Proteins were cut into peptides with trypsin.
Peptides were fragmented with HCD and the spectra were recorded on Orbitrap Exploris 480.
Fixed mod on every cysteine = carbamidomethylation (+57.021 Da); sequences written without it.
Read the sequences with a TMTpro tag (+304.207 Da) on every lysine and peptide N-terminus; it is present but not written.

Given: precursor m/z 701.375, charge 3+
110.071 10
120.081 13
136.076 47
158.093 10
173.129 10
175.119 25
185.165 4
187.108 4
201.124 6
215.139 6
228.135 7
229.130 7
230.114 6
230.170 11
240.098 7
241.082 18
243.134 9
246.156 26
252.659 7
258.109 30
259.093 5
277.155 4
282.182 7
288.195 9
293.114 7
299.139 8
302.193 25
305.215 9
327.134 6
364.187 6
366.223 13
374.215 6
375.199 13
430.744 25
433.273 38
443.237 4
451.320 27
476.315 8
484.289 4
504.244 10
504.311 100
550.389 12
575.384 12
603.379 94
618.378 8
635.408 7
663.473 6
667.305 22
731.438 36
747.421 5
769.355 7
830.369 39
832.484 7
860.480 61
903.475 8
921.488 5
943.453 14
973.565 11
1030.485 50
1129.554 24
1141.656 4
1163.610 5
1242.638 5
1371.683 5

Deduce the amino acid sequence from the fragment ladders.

The neutral mass calculated from the precursor m/z 701.375 and charge 3+ is 2101.103 Da.

y series, C-terminal end first, starting from the mass of water plus a proton (19.018):
y1 175.119: +156.101 = R
y2 246.156: +71.037 = A
y3 375.199: +129.043 = E
y4 504.244: +129.045 = E
y5 667.305: +163.061 = Y
y6 830.369: +163.064 = Y
y7 943.453: +113.084 = L/I
y8 1030.485: +87.032 = S
y9 1129.554: +99.069 = V
y10 1242.638: +113.084 = L/I
y11 1371.683: +129.045 = E
Between the last y ion and the whole peptide (MH+): 730.43 = an unresolved gap

Reading from the N-terminal end, the b series starts at a proton (1.007):
b1 433.273: +432.266 = Q with the terminal +304.21
b2 504.311: +71.038 = A
b3 603.379: +99.068 = V
b4 731.438: +128.059 = Q
b5 860.480: +129.042 = E
b6 973.565: +113.085 = L/I

The matching peptide is QAVQELVSLYYEEAR; 2101.102 Da is its calculated mass. The ladders do not distinguish L from I.

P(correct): 99%
Labelled peaks: 504.311 [b2]; 603.379 [b3]; 860.480 [b5]; 1030.485 [y8]; 136.076 [immonium Y]; 830.369 [y6]; 433.273 [b1]; 731.438 [b4]; 258.109 [internal QE]; 246.156 [y2]; 175.119 [y1]; 1129.554 [y9]; 667.305 [y5]; 241.082 [internal EE-H2O]; 943.453 [y7]; 375.199 [y3]; 575.384 [a3]; 973.565 [b6]; 504.244 [y4]; 158.093 [y1-NH3]; 173.129 [internal SL-CO]; 305.215 [tag ion]; 243.134 [internal EL]; 299.139 [internal YY-CO]; 476.315 [a2]; 293.114 [internal YE]; 240.098 [internal QE-H2O]; 228.135 [internal VQ]; 832.484 [a5]; 229.130 [y2-NH3]; 327.134 [internal YY]; 215.139 [internal EL-CO]; 364.187 [internal SLY]; 201.124 [internal SL]; 230.114 [internal QE-CO]; 1242.638 [y10]; 259.093 [internal EE]; 1371.683 [y11]; 277.155 [internal LY]; 187.108 [internal VS]; 1141.656 [b8-H2O]
Likely also present: EALESSLELYLVK, 3+, precursor 701.41. Ions: 451.320 [y1]; 550.389 [y2]; 618.378 [b3]; 663.473 [y3]; 747.421 [b4]; 921.488 [b6]; 1163.610 [b8]